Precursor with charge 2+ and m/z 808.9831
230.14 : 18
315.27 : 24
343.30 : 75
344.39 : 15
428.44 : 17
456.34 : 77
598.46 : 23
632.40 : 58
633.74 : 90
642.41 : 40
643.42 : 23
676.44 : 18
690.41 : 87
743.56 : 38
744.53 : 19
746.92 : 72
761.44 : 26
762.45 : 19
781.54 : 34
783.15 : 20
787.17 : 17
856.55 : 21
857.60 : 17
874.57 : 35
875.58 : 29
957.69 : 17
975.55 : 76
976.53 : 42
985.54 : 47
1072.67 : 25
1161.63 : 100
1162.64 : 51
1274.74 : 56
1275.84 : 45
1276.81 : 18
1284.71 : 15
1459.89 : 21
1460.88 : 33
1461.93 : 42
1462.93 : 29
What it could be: {"[TMT6plex]-LLWTLESLVTGR": "firm"}
PTMs: a TMT 6/10/11-plex tag on the N-terminus
Molecular formula: C72[13C]4H126N17[15N]O20
Precursor mass error: +1.0 ppm
Matched intensity: 59%
Bond coverage: 8 of 11
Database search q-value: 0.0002
Organism: Homo sapiens
Observed mass: 1615.952 Da
Residues the ladder does not order: L8-V9, T10-R12
Assignments: a1 (315.27) | b1 (343.30) | a2 (428.44) | b2 (456.34) | y6 (632.40) | b3 (642.41) | b4 (743.56) | b4 M+1 (744.53) | y7 (761.44) | b5 (856.55) | y8 (874.57) | a6 or y9-H2O (957.69) | y9 (975.55) | y9 M+1 (976.53) | b6 (985.54) | b7 (1072.67) | y10 (1161.63) | y10 M+1 (1162.64) | y11 (1274.74) | y11 M+1 (1275.84) | b9 (1284.71)

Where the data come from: Source species: Homo sapiens. Sample conditions: extract: KDM4C chromatin immunoprecipitation (RIME). The enzyme used for digestion was trypsin. Acquired on LTQ Orbitrap Velos with CID. Low-resolution MS/MS; allow 0.5 m/z on fragment masses.